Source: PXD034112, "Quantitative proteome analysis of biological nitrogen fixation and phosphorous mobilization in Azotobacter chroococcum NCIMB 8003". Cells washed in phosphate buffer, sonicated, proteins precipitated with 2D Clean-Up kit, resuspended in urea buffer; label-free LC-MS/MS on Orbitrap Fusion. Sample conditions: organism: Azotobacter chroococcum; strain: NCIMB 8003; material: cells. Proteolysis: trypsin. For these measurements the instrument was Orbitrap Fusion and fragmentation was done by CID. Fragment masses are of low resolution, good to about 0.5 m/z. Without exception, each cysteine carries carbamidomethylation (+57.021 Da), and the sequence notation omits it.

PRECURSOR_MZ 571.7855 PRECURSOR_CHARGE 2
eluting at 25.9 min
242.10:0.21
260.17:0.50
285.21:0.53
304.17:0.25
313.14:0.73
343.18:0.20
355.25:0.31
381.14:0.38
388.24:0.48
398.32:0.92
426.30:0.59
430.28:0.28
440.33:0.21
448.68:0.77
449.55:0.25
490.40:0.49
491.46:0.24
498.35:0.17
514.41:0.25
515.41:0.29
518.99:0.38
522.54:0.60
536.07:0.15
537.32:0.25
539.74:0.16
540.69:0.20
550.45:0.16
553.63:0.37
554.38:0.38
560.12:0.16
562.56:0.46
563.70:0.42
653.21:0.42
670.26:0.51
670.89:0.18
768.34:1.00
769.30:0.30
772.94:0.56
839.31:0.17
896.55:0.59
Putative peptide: VFKDYGEER
P(correct): 99%
Modifications: none
Chemical formula: C51H75N13O17
Calculated monoisotopic mass: 1141.5404 Da
Precursor error: +14.0 ppm
Explained intensity: 28%
Bonds covered: 5 of 8
Precursor neutral mass: 1141.556 Da
Peak labels:
242.10:0.21 unknown
260.17:0.50 unknown
285.21:0.53 unknown
304.17:0.25 y2
313.14:0.73 unknown
343.18:0.20 unknown
355.25:0.31 unknown
381.14:0.38 unknown
388.24:0.48 unknown
398.32:0.92 unknown
426.30:0.59 unknown
430.28:0.28 unknown
440.33:0.21 unknown
448.68:0.77 unknown
449.55:0.25 unknown
490.40:0.49 y4 or b4
491.46:0.24 unknown
498.35:0.17 unknown
514.41:0.25 unknown
515.41:0.29 unknown
518.99:0.38 unknown
522.54:0.60 y8^2
536.07:0.15 unknown
537.32:0.25 unknown
539.74:0.16 unknown
540.69:0.20 unknown
550.45:0.16 unknown
553.63:0.37 unknown
554.38:0.38 unknown
560.12:0.16 unknown
562.56:0.46 precursor-H2O^2
563.70:0.42 unknown
653.21:0.42 y5
670.26:0.51 unknown
670.89:0.18 unknown
768.34:1.00 y6
769.30:0.30 y6 iso1
772.94:0.56 unknown
839.31:0.17 b7
896.55:0.59 y7